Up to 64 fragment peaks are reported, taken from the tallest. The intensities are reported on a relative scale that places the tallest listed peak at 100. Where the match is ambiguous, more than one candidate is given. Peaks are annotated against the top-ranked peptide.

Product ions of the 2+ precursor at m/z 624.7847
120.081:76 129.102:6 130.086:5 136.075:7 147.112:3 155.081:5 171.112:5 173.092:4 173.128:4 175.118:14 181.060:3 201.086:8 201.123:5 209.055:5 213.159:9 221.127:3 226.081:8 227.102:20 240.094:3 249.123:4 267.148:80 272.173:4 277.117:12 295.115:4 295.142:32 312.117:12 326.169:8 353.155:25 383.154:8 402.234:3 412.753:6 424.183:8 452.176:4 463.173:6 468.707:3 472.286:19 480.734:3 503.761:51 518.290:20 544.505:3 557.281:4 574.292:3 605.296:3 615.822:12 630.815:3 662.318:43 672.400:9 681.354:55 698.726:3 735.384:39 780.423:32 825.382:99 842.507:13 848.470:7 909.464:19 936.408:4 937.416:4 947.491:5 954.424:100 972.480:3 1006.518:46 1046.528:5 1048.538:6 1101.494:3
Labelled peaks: 175.118 -> y1+ | 605.296 -> y5+ | 662.318 -> y6+ | 825.382 -> y7+ | 954.424 -> y8+ | 1101.494 -> y9+ | 295.142 -> b2+ | 424.183 -> b3+ | 936.408 -> y8-H2O+ | 468.707 -> y8-H2O++ | 267.148 -> a2+ | 249.123 -> internal-FE-CO | 277.117 -> internal-FE | 120.081 -> imm(F) | 136.075 -> imm(Y) | 937.416 -> y8-H2O+ iso1
Match: FFEYGNSTQR (confident)
Mods: none; Intensity explained: 48%; Bond coverage: 6 of 9

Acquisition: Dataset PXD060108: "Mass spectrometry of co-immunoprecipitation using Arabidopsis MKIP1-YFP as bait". Sample source (organism): Arabidopsis thaliana. Protease used: trypsin. These spectra were measured on Q Exactive. Fragment peaks have been charge-reduced to 1+ wherever their charge could be determined.